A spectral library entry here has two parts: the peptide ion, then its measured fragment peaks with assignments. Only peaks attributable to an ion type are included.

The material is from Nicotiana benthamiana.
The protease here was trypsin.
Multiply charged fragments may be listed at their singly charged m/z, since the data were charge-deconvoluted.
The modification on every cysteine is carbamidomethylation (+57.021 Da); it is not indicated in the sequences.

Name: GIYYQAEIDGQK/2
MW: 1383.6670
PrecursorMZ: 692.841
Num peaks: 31
101.0707 65 imm. Q
129.1021 84 y(1)-H2O
130.0863 34 y(1)-NH3
136.0756 999 imm. Y
143.1178 322 a(2)
147.1127 94 y(1)
171.1127 129 b(2)
186.0877 16 int. GQ
215.1389 25 int. EI-CO
243.1336 19 int. EI
275.1720 25 y(2)
292.1291 77 int. YQ
299.1389 265 int. YY-CO
327.1328 50 int. YY
332.1927 143 y(3)
334.1759 238 b(3)
435.7182 35 y(8)-H2O^2
447.2201 150 y(4)
455.1922 30 int. YYQ
492.2073 18 int. YQAE
517.7443 17 y(9)-NH3^2
560.3030 102 y(5)
671.3356 27 y(6)-H2O
689.3448 154 y(6)
760.3825 505 y(7)
870.4346 49 y(8)-H2O
871.4167 224 y(8)-NH3
888.4418 356 y(8)
1051.5048 438 y(9)
1196.5531 17 y(10)-H2O
1214.5684 207 y(10)
Confidence in the match: almost certain, 99%

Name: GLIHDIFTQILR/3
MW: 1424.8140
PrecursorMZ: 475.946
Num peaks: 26
101.0708 136 imm. Q
110.0713 166 imm. H
120.0806 999 imm. F
143.1177 288 a(2)
171.1130 84 b(2)
175.1190 335 y(1)
230.1130 94 int. TQ
251.1502 84 int. IH
253.0928 193 int. HD
271.1766 66 y(2)-NH3
288.2028 356 y(2)
366.1772 210 int. IHD
401.2867 742 y(3)
511.3349 156 y(4)-H2O
512.3185 249 y(4)-NH3
529.3450 737 y(4)
536.2820 462 b(5)
621.3714 421 a(6)
630.3929 630 y(5)
649.3658 582 b(6)
768.4400 258 a(7)
777.4613 77 y(6)
796.4331 282 b(7)
879.4720 88 b(8)-H2O
1005.5737 69 y(8)
1124.6194 209 y(9)-H2O
Confidence in the match: almost certain, 99%

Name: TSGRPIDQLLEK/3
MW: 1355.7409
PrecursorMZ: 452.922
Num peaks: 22
101.0707 44 imm. Q
102.0548 68 imm. E
129.1020 249 y(1)-H2O
130.0861 121 y(1)-NH3
147.1126 238 y(1)
161.0918 187 a(2)
189.0868 79 b(2)
199.1803 102 int. LL-CO
215.1388 38 int. LE-CO
227.1750 52 int. LL
243.1336 40 int. LE
258.1445 103 y(2)-H2O
276.1552 99 y(2)
389.2387 71 y(3)
613.3566 40 y(5)-NH3
630.3821 62 y(5)
745.4060 35 y(6)
855.4316 32 b(8)
955.5461 46 y(8)
1168.6674 588 y(10)
1237.6874 97 y(11)-H2O
1255.6987 999 y(11)
Confidence in the match: almost certain, 99%

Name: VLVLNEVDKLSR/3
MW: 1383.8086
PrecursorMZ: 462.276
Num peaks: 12
102.0548 418 imm. E
158.0922 101 y(1)-NH3
175.1189 381 y(1)
185.1646 999 a(2)
213.1594 483 b(2)
503.3302 149 y(4)
618.3545 146 y(5)
717.4258 197 y(6)
846.4664 166 y(7)
960.5094 915 y(8)
1073.5939 527 y(9)
1172.6647 418 y(10)
Confidence in the match: almost certain, 99%